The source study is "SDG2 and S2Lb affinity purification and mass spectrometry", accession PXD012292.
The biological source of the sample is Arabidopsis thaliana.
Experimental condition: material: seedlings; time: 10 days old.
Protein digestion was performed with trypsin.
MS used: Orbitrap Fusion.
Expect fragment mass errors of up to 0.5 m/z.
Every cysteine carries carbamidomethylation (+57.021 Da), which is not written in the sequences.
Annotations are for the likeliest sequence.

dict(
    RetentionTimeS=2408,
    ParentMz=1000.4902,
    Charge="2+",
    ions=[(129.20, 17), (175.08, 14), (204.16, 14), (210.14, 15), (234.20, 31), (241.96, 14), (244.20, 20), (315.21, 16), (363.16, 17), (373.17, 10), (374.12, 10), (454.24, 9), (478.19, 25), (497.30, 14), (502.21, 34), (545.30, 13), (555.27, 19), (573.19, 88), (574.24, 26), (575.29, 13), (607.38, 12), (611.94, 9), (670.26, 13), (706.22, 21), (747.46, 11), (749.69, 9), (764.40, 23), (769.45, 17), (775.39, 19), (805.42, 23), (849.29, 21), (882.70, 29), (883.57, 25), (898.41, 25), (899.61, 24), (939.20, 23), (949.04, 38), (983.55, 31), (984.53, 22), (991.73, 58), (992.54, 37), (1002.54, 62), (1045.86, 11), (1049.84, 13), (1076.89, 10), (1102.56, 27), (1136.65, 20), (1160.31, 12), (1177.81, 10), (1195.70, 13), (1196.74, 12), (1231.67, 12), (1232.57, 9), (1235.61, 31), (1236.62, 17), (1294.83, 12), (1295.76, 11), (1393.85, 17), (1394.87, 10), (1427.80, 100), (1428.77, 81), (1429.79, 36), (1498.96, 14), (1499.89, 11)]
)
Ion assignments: 234.20: y2 +SK; 363.16: y3 +E; 478.19: y4 +D; 706.22: y6 +VE; 805.42: y7 +V; 1102.56: y10 +TPV; 1231.67: y11 +E; 1427.80: y13 +PV; 244.20: b2 +KD; 373.17: b3 +E; 502.21: b4 +E; 573.19: b5 +A; 670.26: b6 +P; 769.45: b7 +V; 898.41: b8 +E; 1195.70: b11 +TPV; 1393.85: b13 +VV; 555.27: b5-H2O; 545.30: a5; 607.38: y5 or y11-H2O(2+); 991.73: precursor-H2O(2+); 574.24: b5 M+1; 1196.74: b11 M+1; 1232.57: y11 M+1; 1394.87: b13 M+1; 1428.77: y13 M+1
Suggested sequence: KDEEAPVETPVVVEDESK
Estimated probability: 0.99
Modified residues: none
Calculated monoisotopic mass: 1998.9633 Da
Mass error: +1.2 ppm
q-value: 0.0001
Source protein: Cytosolic calcium-binding protein 1 (CCaP1, Q9SXE9)
Protein positions: 82-99
Organism: Arabidopsis thaliana